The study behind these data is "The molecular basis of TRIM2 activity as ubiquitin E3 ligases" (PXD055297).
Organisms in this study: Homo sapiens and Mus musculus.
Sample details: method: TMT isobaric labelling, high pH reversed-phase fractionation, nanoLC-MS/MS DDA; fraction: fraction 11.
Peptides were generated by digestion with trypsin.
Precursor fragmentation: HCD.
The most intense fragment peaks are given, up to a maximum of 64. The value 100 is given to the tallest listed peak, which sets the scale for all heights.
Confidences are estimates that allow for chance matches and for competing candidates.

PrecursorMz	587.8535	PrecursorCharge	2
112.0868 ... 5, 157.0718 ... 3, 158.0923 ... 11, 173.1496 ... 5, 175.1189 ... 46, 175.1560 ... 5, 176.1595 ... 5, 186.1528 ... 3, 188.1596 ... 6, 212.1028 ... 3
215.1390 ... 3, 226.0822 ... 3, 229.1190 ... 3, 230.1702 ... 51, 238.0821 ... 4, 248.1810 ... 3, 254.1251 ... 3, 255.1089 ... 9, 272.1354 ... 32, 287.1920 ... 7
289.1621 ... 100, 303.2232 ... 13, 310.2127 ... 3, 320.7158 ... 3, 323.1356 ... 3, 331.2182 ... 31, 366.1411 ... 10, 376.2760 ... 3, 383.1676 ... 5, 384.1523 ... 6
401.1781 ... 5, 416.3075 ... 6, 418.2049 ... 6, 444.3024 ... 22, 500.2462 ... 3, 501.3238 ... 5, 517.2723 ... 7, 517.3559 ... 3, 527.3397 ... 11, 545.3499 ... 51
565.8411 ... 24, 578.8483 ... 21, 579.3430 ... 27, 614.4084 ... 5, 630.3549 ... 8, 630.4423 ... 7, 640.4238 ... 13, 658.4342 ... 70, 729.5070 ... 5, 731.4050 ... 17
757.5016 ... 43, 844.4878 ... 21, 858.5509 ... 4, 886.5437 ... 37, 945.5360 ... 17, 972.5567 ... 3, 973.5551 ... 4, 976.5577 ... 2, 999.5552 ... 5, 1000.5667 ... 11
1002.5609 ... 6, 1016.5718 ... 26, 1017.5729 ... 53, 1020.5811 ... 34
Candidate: (+229.16)-TLTLVENR
Probability: 99%
Elemental formula: C48[13C]4H92N13[15N]O16
Calculated mass: 1173.6920 Da
Share of listed intensity explained: 70%
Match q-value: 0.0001
Source protein: Immunoglobulin superfamily member 3 (Igsf3, Q6ZQA6)
Species: Mus musculus
Neutral mass: 1173.692 Da
Assigned peaks:
112.0868 ... 5 imm R-17, 157.0718 ... 3 n/a, 158.0923 ... 11 y1-17, 173.1496 ... 5 n/a, 175.1189 ... 46 y1, 175.1560 ... 5 n/a, 176.1595 ... 5 n/a, 186.1528 ... 3 n/a, 188.1596 ... 6 n/a, 212.1028 ... 3 n/a
215.1390 ... 3 internal-LT, 226.0822 ... 3 n/a, 229.1190 ... 3 internal-VE, 230.1702 ... 51 tag ion, 238.0821 ... 4 n/a, 248.1810 ... 3 n/a, 254.1251 ... 3 n/a, 255.1089 ... 9 n/a, 272.1354 ... 32 y2-17, 287.1920 ... 7 n/a
289.1621 ... 100 y2, 303.2232 ... 13 a1, 310.2127 ... 3 n/a, 320.7158 ... 3 n/a, 323.1356 ... 3 n/a, 331.2182 ... 31 b1, 366.1411 ... 10 n/a, 376.2760 ... 3 n/a, 383.1676 ... 5 n/a, 384.1523 ... 6 n/a
401.1781 ... 5 y3-17, 416.3075 ... 6 a2, 418.2049 ... 6 y3, 444.3024 ... 22 b2, 500.2462 ... 3 y4-17, 501.3238 ... 5 n/a, 517.2723 ... 7 y4, 517.3559 ... 3 a3, 527.3397 ... 11 b3-18, 545.3499 ... 51 b3
565.8411 ... 24 n/a, 578.8483 ... 21 prec-18^2, 579.3430 ... 27 prec-17^2, 614.4084 ... 5 n/a, 630.3549 ... 8 y5, 630.4423 ... 7 a4, 640.4238 ... 13 b4-18, 658.4342 ... 70 b4, 729.5070 ... 5 a5, 731.4050 ... 17 y6
757.5016 ... 43 b5, 844.4878 ... 21 y7, 858.5509 ... 4 a6, 886.5437 ... 37 b6, 945.5360 ... 17 n/a, 972.5567 ... 3 n/a, 973.5551 ... 4 n/a, 976.5577 ... 2 n/a, 999.5552 ... 5 n/a, 1000.5667 ... 11 n/a
1002.5609 ... 6 n/a, 1016.5718 ... 26 n/a, 1017.5729 ... 53 n/a, 1020.5811 ... 34 n/a